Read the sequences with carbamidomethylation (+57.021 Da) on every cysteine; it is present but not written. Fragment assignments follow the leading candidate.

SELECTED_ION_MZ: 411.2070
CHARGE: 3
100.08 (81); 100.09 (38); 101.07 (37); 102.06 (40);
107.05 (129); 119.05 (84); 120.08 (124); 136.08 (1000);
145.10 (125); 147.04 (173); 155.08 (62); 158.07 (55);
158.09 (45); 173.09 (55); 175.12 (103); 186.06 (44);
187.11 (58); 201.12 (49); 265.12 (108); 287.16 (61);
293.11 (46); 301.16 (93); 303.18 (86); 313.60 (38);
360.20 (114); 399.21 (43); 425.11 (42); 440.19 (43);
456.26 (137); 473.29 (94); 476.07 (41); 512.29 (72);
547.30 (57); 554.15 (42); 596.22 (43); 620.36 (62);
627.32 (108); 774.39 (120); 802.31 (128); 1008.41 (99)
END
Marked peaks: 145.10 a(2), 120.08 imm(F), 774.39 y(6), 627.32 y(5), 175.12 y(1), 512.29 y(4), 155.08 b(2)-H2O, 173.09 b(2), 158.09 y(1)-NH3, 399.21 y(3)
Rank 1: ATADVFDLHSR
Posterior probability: 0.99
Alternative assignments: none
Chemical formula: C53H82N16O18
Monoisotopic mass: 1230.5993 Da
Precursor mass error: -0.1 ppm
Share of listed intensity explained: 22%
Bonds covered: 6 of 10
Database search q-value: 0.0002
Order taken from the database: A1-T2, A3-V5, H9-S10

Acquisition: Proteolytic enzyme: trypsin. Acquisition was done on Orbitrap Fusion. Where isotope peaks gave a fragment's charge, it was converted to its singly charged m/z.